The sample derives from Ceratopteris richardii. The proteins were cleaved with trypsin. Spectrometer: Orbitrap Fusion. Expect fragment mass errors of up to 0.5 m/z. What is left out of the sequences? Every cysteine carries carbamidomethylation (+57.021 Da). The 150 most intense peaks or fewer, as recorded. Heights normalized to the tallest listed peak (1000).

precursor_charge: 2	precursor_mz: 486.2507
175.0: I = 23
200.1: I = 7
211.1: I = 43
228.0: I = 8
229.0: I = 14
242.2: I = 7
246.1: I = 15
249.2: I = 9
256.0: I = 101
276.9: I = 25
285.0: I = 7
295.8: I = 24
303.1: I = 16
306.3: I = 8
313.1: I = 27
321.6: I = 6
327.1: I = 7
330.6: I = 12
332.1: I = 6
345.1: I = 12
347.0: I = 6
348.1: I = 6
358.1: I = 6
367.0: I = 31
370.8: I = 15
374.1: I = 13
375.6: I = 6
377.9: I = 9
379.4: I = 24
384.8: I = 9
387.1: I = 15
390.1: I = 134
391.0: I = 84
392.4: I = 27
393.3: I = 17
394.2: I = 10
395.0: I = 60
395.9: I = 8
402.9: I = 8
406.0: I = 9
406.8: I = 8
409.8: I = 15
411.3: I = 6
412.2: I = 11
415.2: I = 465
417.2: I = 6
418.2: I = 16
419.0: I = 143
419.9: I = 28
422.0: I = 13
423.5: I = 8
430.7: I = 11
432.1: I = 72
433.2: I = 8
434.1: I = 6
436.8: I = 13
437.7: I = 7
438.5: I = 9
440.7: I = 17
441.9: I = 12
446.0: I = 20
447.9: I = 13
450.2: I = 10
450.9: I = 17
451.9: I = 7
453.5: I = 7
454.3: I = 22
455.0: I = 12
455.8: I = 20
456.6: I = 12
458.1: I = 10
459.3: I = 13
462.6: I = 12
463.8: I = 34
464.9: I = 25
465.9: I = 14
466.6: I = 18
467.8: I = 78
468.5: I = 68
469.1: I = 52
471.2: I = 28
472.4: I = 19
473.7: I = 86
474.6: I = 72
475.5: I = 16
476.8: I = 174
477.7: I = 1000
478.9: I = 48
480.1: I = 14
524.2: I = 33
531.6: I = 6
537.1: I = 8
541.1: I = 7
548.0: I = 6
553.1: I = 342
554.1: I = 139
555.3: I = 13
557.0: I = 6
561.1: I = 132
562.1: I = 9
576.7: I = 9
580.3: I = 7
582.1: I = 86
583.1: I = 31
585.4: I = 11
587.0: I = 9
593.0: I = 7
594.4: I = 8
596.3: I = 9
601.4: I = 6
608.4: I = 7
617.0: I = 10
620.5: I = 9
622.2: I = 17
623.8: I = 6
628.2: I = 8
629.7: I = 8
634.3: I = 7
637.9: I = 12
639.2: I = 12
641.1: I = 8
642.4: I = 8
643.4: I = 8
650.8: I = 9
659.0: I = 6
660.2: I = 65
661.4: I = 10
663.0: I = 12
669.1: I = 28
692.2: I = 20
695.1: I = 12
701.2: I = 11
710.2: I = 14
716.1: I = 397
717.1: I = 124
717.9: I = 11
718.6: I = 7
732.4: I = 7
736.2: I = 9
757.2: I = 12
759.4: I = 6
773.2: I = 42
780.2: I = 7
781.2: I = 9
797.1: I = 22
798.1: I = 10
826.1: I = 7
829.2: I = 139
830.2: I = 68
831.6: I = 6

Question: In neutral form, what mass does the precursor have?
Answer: Computed: 970.487 Da. Method: (m/z − 1.00728) × 2.

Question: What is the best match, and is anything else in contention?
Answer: AALYYSQR
Match probability: 99%

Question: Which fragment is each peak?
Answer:
ion	m/z
y1+	175.0
b3+	256.0
y4++	276.9
y3+	390.1
y6++	415.2
b4+	419.0
b4+ iso1	419.9
y4+	553.1
y4+ iso1	554.1
b5+	582.1
b5+ iso1	583.1
b6+	669.1
y5+	716.1
y5+ iso1	717.1
b7+	797.1
b7+ iso1	798.1
y6+	829.2
y6+ iso1	830.2

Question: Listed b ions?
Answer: b3, b4, b5, b6 and b7.

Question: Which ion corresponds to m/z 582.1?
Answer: What appears at m/z 582.1 is b5+, namely the first 5 residues (AALYY), charge 1+.

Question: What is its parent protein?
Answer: NADH:flavin oxidoreductase/NADH oxidase N-terminal domain-containing protein (KP509_04G057800, A0A8T2V0P9), residues 107 to 114 (not unique: other genes encoding it, 3).